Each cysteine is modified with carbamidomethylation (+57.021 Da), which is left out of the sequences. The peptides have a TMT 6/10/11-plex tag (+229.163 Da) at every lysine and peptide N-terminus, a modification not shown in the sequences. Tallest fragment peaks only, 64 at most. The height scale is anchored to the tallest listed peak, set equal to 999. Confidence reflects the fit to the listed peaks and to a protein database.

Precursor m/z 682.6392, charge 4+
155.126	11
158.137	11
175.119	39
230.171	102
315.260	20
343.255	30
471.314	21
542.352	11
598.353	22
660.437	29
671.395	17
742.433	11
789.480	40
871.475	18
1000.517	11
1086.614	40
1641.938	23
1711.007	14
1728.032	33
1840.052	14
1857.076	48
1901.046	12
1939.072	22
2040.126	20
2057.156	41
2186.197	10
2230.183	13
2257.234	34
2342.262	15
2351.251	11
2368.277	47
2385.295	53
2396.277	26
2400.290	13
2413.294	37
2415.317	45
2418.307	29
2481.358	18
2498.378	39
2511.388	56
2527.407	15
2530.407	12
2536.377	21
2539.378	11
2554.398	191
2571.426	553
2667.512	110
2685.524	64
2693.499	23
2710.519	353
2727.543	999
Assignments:
175.12	y1
660.44	y3
789.48	y4
1086.61	y7
1728.03	y10
1857.08	y11
2057.16	y13
2186.20	y14
2257.23	y15
2385.30	y16
343.26	b1
471.31	b2
542.35	b3
671.40	b4
742.43	b5
871.48	b6
1000.52	b7
1641.94	b10
1939.07	b13
1711.01	y10-NH3
1840.05	y11-NH3
2040.13	y13-NH3
2368.28	y16-NH3
315.26	a1
2727.54	prec
230.17	intact tag
What it could be:
* LQAEAEEQKRPAEEQKR: very high
Formula: C108[13C]12H202N31[15N]3O37
Calculated monoisotopic mass: 2726.5284 Da
Cleavages seen: 11 of 16
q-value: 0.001
From protein: LIM domain only protein 7 (LMO7, Q8WWI1)
Location: 1363-1379
Organism: Homo sapiens
Neutral mass: 2726.528 Da

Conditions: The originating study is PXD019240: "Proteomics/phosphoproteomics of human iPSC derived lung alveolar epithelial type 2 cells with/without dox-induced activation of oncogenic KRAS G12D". The specimen is from Homo sapiens. Sample details: strain: iPSC line with NKX2-1 GFP and SFTPC tdTomato reporters; material: iPSC-derived alveolar epithelial type 2 cells; genotype: doxycycline-inducible KRAS G12D in AAVS1; extract: whole proteome; tmt mix: doxycycline vs vehicle. The peptides come from proteins digested with trypsin. The experiment used Q Exactive HF-X as its mass spectrometer. The software merged each recognised isotope cluster into one peak at charge 1.